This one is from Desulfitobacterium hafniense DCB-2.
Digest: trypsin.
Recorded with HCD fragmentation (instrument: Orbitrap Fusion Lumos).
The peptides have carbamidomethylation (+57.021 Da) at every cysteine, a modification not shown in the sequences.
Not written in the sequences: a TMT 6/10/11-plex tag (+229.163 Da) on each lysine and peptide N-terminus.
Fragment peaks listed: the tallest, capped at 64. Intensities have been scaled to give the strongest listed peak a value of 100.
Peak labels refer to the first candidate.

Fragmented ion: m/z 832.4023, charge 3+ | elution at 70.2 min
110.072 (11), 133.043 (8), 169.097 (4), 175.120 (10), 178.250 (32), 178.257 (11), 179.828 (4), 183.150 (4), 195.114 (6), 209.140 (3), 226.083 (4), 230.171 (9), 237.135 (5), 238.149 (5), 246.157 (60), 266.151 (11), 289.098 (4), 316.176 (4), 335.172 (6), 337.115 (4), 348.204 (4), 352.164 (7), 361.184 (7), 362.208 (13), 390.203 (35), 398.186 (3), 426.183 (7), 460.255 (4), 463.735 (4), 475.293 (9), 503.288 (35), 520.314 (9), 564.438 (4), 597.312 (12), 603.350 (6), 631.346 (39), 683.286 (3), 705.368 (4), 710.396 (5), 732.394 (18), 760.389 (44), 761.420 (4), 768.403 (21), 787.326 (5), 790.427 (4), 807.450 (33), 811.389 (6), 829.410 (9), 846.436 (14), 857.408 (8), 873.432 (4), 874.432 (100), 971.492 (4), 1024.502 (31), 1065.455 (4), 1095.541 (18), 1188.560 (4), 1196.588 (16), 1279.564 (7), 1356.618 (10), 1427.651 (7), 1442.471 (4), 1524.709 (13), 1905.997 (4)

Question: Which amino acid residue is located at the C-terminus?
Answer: Arginine (R)

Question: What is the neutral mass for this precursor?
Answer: The neutral mass is 2494.185 Da, from (m/z − 1.00728) × 3.

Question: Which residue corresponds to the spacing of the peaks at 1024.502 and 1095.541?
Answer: Difference 71.039, in line with alanine (A) (residue mass 71.037).

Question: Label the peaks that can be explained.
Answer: 110.07 imm. H; 133.04 imm. C(cam); 169.10 int PA; 175.12 y1; 195.11 int PP; 209.14 int HV-CO; 230.17 whole tag; 237.14 int HV; 246.16 y2; 266.15 int PPA; 289.10 int AGC; 348.20 int PIH; 352.16 int HVD; 361.18 y3; 362.21 a1; 390.20 b1; 426.18 int PPAC; 460.26 y4; 475.29 a2; 503.29 b2; 597.31 y5; 603.35 a3; 631.35 b3; 710.40 y6; 732.39 a4; 760.39 b4; 790.43 y7-NH3; 807.45 y7; 811.39 y15++; 846.44 a5; 857.41 b5-NH3; 874.43 b5; 971.49 b6; 1024.50 y9; 1095.54 y10; 1196.59 y11; 1356.62 y12; 1427.65 y13; 1524.71 y14

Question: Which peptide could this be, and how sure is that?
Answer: CIQENPPACTAGCPIHVDAR
Estimated confidence: near certain, 99%
Not ruled out: none

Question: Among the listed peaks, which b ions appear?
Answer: b1, b2, b3, b4, b5 and b6.